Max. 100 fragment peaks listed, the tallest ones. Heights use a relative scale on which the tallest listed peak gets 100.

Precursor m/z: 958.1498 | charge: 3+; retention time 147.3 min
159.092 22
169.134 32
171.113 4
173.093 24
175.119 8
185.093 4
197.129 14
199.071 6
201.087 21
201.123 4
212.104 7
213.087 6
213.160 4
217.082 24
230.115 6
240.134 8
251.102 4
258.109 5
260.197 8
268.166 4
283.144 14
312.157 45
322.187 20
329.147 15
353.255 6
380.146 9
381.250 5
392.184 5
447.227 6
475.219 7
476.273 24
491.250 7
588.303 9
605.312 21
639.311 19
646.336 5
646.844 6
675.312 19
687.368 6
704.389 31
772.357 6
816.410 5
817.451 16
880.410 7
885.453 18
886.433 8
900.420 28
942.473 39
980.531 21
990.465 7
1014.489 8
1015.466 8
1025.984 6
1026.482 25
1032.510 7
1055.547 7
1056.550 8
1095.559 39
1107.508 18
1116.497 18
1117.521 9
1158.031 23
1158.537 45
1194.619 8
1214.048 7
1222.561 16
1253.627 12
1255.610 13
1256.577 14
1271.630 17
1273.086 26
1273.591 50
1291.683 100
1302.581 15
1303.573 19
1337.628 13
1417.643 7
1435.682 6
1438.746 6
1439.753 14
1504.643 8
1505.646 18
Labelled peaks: 260.197 y2 +IK, 476.273 y4 +SE, 605.312 y5 +E, 704.389 y6 +V, 817.451 y7 +L, 980.531 y8 +Y, 1095.559 y9 +D, 1194.619 y10 +V, 1291.683 y11 +P, 646.336 y11^2, 1438.746 y12 +F, 171.113 b2 +IG, 675.312 b7, 772.357 b8 +P, 885.453 b9 +L, 942.473 b10 +G, 1055.547 b11 +I, 1271.630 b13 +SE, 687.368 y6-NH3, 1253.627 b13-H2O, 1417.643 b14-NH3, 268.166 internal PLG, 312.157 internal PVD, 380.146 internal SEY, 381.250 internal PLGI, 392.184 internal DYL, 475.219 internal PVDY, 491.250 internal VDYL, 588.303 internal PVDYL, 646.844 y11^2+i, 1056.550 b11+i
Putative peptide: IGANGFDPLGISEYFPVDYLVESEIK
Est. probability: 99%
Mods: none; Theoretical neutral mass: 2871.4218 Da; Bond coverage: 17 of 25; Protein: Fucoxanthin chlorophyll a/c light-harvesting protein, lhcr type (Lhcr14, B8C0K4); Protein positions: 51-76; Neutral mass: 2871.428 Da; Stretches of unproven order: I1-G2, A3-D7, S12-E13, S23-E24, I25-K26

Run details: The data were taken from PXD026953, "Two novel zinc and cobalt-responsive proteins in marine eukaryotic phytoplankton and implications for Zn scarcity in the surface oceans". Enzyme used for proteolysis: trypsin. Instrument: Q Exactive.